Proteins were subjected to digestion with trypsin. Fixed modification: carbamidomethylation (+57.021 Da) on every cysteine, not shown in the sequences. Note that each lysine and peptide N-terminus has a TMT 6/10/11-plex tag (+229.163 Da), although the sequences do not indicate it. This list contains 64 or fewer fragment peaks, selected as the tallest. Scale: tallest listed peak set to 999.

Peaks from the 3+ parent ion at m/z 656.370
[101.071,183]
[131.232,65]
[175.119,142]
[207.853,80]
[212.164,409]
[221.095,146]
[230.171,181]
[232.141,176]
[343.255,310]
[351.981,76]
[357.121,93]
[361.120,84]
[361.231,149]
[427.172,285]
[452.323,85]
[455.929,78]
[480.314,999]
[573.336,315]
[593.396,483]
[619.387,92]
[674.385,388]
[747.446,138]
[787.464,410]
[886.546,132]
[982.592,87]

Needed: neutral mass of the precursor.
1966.088 Da [(m/z − 1.00728) × 3].

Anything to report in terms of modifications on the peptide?
No, there is none to report.

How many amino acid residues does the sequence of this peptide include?
The peptide is 15 residues long.

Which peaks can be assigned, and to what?
101.071: Imm-Q, 175.119: y(1), 230.171: tag ion, 232.141: y(2), 343.255: b(1), 361.120: internal-MND, 361.231: b(4)(2+), 452.323: a(2), 480.314: b(2), 573.336: y(5), 593.396: b(3), 674.385: y(6), 787.464: y(7), 886.546: y(8)

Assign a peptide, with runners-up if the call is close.
* LHIQMNDVITVIEGR 0.99